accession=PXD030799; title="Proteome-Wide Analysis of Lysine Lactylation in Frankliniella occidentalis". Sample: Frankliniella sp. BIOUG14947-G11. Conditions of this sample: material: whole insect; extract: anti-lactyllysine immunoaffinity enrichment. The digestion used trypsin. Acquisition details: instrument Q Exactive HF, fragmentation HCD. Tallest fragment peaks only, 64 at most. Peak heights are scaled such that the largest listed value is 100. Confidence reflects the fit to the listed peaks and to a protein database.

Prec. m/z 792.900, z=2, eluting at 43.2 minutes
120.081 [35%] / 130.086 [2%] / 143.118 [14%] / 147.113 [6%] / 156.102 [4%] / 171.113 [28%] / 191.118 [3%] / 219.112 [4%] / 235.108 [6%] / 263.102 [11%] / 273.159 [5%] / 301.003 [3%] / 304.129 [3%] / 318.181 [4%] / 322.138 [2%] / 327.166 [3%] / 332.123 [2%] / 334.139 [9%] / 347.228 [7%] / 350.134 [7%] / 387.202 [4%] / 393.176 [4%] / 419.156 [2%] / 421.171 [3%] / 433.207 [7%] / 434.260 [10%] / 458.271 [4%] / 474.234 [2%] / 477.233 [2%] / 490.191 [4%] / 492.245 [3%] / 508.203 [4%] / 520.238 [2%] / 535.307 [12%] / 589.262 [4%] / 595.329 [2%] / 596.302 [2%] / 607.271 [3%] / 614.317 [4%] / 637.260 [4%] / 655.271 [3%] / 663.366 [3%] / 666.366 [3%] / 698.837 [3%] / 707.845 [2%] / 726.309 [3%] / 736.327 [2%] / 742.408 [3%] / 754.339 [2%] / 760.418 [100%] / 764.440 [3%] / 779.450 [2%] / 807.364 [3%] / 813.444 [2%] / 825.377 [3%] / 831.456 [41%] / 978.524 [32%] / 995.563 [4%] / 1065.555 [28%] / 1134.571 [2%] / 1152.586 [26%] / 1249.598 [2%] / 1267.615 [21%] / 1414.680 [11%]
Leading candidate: VAFDSSFAPQTSK[Lactyl]K
Assignment confidence: fairly confident, 90%
Modified residues: lactylation on K13; Calculated mass: 1583.7831 Da; Bond coverage: 12 of 13; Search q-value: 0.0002; Neutral mass: 1583.785 Da; Order taken from the database: V1-A2
What each peak is:
- 120.081: imm F
- 130.086: y1-NH3
- 143.118: a2
- 147.113: y1
- 171.113: b2
- 191.118: int AF-CO
- 219.112: int AF
- 235.108: int SF
- 263.102: int FD
- 304.129: int SSF-H2O
- 318.181: b3
- 322.138: int SSF
- 327.166: int PQT
- 332.123: int FDS-H2O
- 334.139: int AFD
- 347.228: y2
- 350.134: int FDS
- 393.176: int SSFA
- 421.171: int AFDS
- 433.207: b4
- 434.260: y3
- 492.245: a5
- 520.238: b5
- 535.307: y4
- 589.262: b6-H2O
- 607.271: b6
- 614.317: int PQTSK[Lactyl]
- 663.366: y5
- 698.837: y12-H2O++
- 707.845: y12++
- 736.327: b7-H2O
- 742.408: y6-H2O
- 754.339: b7
- 760.418: y6
- 807.364: b8-H2O
- 813.444: y7-H2O
- 825.377: b8
- 831.456: y7
- 978.524: y8
- 1065.555: y9
- 1134.571: y10-H2O
- 1152.586: y10
- 1249.598: y11-H2O
- 1267.615: y11
- 1414.680: y12